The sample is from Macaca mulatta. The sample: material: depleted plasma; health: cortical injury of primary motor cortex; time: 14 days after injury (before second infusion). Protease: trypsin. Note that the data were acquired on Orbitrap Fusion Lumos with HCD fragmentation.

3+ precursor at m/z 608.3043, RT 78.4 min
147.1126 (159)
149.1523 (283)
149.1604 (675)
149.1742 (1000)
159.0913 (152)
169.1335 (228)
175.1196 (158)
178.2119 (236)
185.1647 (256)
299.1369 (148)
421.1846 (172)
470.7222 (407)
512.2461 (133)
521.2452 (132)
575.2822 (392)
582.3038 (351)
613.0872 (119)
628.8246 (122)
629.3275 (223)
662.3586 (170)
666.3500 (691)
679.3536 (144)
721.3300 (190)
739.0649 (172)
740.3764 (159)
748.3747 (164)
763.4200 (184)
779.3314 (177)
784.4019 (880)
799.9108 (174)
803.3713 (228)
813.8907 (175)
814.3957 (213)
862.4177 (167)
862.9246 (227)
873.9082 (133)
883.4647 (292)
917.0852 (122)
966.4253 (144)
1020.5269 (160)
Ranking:
1) VPM(+15.99)MSLQHVTTPYFR 55%
2) VPMM(+15.99)SLQHVTTPYFR 40%
Precursor neutral mass: 1821.891 Da
Assigned peaks for the leading candidate:
- 175.1196: y1
- 582.3038: y4
- 784.4019: y6
- 883.4647: y7
- 1020.5269: y8
- 740.3764: y12^2
- 813.8907: y13^2
- 862.4177: y14^2
- 575.2822: y14^3
- 803.3713: b7
- 470.7222: b8^2
- 666.3500: y11-17^2
- 169.1335: a2
- 814.3957: y13^2+i
- 862.9246: y14^2+i